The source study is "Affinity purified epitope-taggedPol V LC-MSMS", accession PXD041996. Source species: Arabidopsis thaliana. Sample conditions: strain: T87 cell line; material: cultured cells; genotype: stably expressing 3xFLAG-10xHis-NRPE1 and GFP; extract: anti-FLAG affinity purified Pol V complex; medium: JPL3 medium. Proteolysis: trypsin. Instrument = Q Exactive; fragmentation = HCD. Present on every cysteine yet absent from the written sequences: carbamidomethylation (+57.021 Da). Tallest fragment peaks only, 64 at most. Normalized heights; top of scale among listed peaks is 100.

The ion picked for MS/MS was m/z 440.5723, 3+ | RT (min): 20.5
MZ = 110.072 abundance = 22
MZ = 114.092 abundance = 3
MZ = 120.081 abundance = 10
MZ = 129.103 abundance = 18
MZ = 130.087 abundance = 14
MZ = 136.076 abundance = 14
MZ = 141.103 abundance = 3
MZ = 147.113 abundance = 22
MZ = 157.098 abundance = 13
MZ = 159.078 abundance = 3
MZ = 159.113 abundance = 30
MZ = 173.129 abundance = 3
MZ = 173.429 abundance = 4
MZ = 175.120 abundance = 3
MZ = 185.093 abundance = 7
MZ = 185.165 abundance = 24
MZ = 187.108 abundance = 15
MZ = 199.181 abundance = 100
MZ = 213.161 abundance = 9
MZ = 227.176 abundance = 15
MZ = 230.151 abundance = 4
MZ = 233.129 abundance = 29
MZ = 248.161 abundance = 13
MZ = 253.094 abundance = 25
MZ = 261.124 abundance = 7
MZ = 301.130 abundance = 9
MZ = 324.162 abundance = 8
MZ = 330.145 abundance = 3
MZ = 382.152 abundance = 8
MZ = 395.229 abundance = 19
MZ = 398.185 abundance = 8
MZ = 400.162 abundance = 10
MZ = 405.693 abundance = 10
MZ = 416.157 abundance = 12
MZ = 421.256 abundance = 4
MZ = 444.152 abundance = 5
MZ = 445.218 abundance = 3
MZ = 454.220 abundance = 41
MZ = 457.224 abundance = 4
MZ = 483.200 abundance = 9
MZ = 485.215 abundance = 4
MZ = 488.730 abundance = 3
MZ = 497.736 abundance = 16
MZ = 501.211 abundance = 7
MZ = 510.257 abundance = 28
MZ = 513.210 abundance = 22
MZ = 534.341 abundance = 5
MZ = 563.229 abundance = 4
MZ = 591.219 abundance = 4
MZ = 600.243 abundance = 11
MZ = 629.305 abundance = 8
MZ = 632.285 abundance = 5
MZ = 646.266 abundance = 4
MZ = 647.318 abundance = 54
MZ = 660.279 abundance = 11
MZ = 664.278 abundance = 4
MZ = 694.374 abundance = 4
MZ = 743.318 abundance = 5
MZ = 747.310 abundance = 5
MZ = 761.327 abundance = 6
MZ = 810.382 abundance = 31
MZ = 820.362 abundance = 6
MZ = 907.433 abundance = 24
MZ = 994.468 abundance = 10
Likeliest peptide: LIVSPYHDFTK (firm)
Molecular formula: C63H94N14O17 | Calculated monoisotopic mass: 1318.6921 Da | Share of listed intensity explained: 88% | Bonds covered: 9 of 10 | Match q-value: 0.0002 | Neutral mass: 1318.695 Da | Order taken from the database: none
Matched peaks:
110.07: immonium H
120.08: immonium F
129.10: y1-18
130.09: y1-17
136.08: immonium Y
147.11: y1
157.10: SP-28 internal
159.11: VS-28 internal
185.09: SP internal
185.17: IV-28 internal
187.11: VS internal
199.18: a2
213.16: IV internal
227.18: b2
230.15: y2-18
233.13: PY-28 internal
248.16: y2
253.09: HD internal
261.12: PY internal
301.13: YH internal
324.16: y5(2+)
395.23: y3
398.19: PYH internal
400.16: HDF internal
405.69: y6(2+)
416.16: YHD internal
445.22: y7-18(2+)
454.22: y7(2+)
485.22: SPYH internal
488.73: y8-18(2+)
497.74: y8(2+)
501.21: HDFT internal
510.26: y4
513.21: PYHD internal
563.23: YHDF internal
629.31: y5-18
647.32: y5
660.28: PYHDF internal
761.33: PYHDFT internal
810.38: y6
907.43: y7
994.47: y8